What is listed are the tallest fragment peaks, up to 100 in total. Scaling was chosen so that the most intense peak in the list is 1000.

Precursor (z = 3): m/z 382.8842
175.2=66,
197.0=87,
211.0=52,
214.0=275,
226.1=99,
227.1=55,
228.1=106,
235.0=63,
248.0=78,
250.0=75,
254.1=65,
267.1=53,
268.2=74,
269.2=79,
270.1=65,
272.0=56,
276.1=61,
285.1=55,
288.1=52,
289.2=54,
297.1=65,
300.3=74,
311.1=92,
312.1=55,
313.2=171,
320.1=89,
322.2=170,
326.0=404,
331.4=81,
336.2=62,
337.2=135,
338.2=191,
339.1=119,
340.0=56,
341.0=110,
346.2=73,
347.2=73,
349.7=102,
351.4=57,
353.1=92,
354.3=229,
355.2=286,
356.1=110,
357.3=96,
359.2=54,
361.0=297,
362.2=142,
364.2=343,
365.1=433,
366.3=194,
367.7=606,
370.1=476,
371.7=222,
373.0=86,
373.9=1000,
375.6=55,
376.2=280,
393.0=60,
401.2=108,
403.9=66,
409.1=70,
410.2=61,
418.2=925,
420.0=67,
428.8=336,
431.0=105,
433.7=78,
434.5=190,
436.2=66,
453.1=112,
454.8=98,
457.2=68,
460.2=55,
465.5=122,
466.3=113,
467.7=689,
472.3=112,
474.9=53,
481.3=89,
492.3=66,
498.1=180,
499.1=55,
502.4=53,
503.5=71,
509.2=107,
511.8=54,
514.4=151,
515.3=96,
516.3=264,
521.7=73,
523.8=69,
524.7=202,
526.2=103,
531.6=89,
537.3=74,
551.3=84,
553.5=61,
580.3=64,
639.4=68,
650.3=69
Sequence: [Carbamidomethyl]-RRHTLGGHR [less likely]
Precursor neutral mass: 1145.631 Da
Peak labels: {"y1": 175.2, "b2": 370.1, "b7(2+)": 418.2, "y8(2+)": 467.7}

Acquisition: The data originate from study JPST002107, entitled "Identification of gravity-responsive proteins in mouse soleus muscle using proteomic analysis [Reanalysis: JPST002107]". Taxon: Mus musculus. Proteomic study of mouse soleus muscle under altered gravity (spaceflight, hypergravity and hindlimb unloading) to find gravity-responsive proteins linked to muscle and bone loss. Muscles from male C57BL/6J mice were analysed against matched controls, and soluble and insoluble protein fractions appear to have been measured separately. Protein digestion was performed with trypsin. Fragmentation: CID; instrument: LTQ Orbitrap Elite. Low-resolution MS/MS; allow 0.5 m/z on fragment masses.